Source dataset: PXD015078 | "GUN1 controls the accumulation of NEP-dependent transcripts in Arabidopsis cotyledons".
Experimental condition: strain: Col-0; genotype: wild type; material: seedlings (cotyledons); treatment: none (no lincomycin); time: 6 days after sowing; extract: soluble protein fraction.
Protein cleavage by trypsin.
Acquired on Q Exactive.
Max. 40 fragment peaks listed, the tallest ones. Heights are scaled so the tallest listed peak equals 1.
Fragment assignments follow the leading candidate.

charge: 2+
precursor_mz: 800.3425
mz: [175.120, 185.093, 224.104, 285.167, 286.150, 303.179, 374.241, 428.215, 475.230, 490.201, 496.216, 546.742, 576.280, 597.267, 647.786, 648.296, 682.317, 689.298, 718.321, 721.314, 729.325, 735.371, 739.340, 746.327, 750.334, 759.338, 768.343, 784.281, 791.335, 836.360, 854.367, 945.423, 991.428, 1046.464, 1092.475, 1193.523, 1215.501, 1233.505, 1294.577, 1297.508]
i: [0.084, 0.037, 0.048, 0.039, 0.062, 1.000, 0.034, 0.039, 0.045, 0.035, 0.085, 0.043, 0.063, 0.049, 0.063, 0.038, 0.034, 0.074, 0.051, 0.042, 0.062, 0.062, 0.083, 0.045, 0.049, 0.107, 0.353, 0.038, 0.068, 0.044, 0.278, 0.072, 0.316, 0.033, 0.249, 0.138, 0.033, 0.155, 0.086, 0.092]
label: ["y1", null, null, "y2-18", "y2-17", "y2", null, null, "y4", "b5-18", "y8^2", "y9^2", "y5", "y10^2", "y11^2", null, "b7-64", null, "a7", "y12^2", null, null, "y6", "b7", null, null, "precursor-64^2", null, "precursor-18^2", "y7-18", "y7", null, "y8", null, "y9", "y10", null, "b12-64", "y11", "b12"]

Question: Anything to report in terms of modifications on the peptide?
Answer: Yes, the peptide carries oxidation on M3 and formylation on S8.

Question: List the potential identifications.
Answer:
1) GTM[Oxidation]TTTHS[Formyl]YTGDQR (confidence 0.90)

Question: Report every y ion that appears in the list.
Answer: y1, y2, y4, y5, y6, y7, y8, y9, y10, y11 and y12.

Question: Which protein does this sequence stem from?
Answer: Glyceraldehyde-3-phosphate dehydrogenase GAPA1, chloroplastic (GAPA1, P25856), residues 234 to 247; it is shared, with other genes numbering 6.